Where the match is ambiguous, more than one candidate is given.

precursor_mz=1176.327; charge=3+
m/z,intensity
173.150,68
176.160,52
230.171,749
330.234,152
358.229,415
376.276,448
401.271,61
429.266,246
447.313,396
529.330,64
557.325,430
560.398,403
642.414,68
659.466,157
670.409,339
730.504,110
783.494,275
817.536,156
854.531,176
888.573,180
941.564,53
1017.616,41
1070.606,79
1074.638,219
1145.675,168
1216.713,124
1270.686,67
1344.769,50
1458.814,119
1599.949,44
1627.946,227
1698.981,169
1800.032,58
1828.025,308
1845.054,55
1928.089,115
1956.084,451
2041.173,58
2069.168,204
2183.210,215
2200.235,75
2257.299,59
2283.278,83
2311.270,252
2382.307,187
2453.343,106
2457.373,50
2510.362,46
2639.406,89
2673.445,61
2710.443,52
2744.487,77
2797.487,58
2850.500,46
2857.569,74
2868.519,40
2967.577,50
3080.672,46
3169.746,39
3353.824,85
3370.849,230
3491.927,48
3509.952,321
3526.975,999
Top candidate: (tmt)-QAQILASEAEK(tmt)AEQINQAAGEASAVLAK(tmt) 99%
Modifications: a TMT 6/10/11-plex tag on the N-terminus, a TMT 6/10/11-plex tag on K11 and a TMT 6/10/11-plex tag on K28; Calculated mass: 3525.9611 Da; Explained intensity: 91%; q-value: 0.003; From protein: Stomatin-like protein 2, mitochondrial (STOML2, Q9UJZ1); Position in protein: 223-250; Protein's organism: Homo sapiens; Order not shown by the fragments: A9-E10
Labelled peaks: {"cleaved tag": 230.171, "y4^2+": 330.234, "b1": 358.229, "y1": 376.276, "a2": 401.271, "b2": 429.266, "y2": 447.313, "a3": 529.330, "b3": 557.325, "y3": 560.398, "a4": 642.414, "y4": 659.466, "b4": 670.409, "y5": 730.504, "b5": 783.494, "y6": 817.536, "b6": 854.531, "y7": 888.573, "b7": 941.564, "y8": 1017.616, "b8": 1070.606, "y9": 1074.638, "y10": 1145.675, "y11": 1216.713, "b10": 1270.686, "y12": 1344.769, "y13": 1458.814, "a11": 1599.949, "b11": 1627.946, "b12": 1698.981, "a13": 1800.032, "b13": 1828.025, "a14": 1928.089, "b14": 1956.084, "a15": 2041.173, "b15": 2069.168, "b16": 2183.210, "y18": 2257.299, "a17": 2283.278, "b17": 2311.270, "b18": 2382.307, "b19": 2453.343, "y20": 2457.373, "b20": 2510.362, "b21": 2639.406, "y22": 2673.445, "b22": 2710.443, "y23": 2744.487, "b23": 2797.487, "b24-18": 2850.500, "y24": 2857.569, "b24": 2868.519, "b25": 2967.577, "b26": 3080.672, "y27": 3169.746, "precursor": 3526.975}

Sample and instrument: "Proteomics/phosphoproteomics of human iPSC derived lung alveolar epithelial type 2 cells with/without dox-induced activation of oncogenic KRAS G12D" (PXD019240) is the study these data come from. Organism: Homo sapiens. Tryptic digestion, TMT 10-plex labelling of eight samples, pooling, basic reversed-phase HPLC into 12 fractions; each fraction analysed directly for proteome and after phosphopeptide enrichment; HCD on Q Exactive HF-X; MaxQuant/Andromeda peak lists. The sample: strain: iPSC line with NKX2-1 GFP and SFTPC tdTomato reporters; material: iPSC-derived alveolar epithelial type 2 cells; genotype: doxycycline-inducible KRAS G12D in AAVS1; extract: whole proteome; tmt mix: doxycycline vs vehicle. Cleaved with trypsin. Data were collected on Q Exactive HF-X. Peaks come from MaxQuant's processed lists, in which most multiply charged fragments are given as 1+.